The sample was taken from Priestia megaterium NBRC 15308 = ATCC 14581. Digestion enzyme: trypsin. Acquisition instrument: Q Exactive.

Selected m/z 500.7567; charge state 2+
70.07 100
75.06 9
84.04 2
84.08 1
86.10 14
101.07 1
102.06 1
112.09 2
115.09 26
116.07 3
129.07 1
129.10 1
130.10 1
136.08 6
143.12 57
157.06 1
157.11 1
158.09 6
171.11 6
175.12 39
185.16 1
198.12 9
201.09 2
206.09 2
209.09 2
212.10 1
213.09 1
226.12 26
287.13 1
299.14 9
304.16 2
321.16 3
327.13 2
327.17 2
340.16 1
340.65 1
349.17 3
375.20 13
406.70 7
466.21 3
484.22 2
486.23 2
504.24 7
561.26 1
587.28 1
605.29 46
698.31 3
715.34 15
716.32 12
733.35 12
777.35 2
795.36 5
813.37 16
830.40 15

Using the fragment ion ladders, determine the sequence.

Precursor m/z 500.7567 at 2+ works out to 999.499 Da neutral mass.

The y series is read from the C-terminus and starts from water plus a proton (19.018):
y1 175.12: +156.10 = R
y2 304.16: +129.04 = E
y3 375.20: +71.04 = A
y4 504.24: +129.04 = E
y5 605.29: +101.05 = T
y6 733.35: +128.06 = Q
y7 830.40: +97.05 = P
What remains between the final y ion and the whole peptide (MH+)? 170.11 = a gap that could be A + V, or G + L/I

The steps fix [170.11]PQTEAER, where a mass stands for residues that they leave open.

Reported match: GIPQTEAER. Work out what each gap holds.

170.11: GI, 170.106 by calculation
Total: 999.499 Da calculated, 999.499 Da from the precursor.

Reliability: 99%
Assigned peaks:
y1: 175.12
y2: 304.16
y3: 375.20
y4: 504.24
y5: 605.29
y6: 733.35
y7: 830.40
b2: 171.11
y1-H2O: 157.11
y1-NH3: 158.09
y2-NH3: 287.13
y4-H2O: 486.23
y5-H2O: 587.28
y6-H2O: 715.34
y6-NH3: 716.32
y7-NH3: 813.37
y7-H2O^2: 406.70
a2: 143.12
int(PQ-CO): 198.12
int(EA): 201.09
int(PQ): 226.12
int(PQT): 327.17
immonium P: 70.07
immonium E-H2O: 84.04
immonium L/I: 86.10
immonium Q: 101.07
immonium E: 102.06
immonium R-NH3: 112.09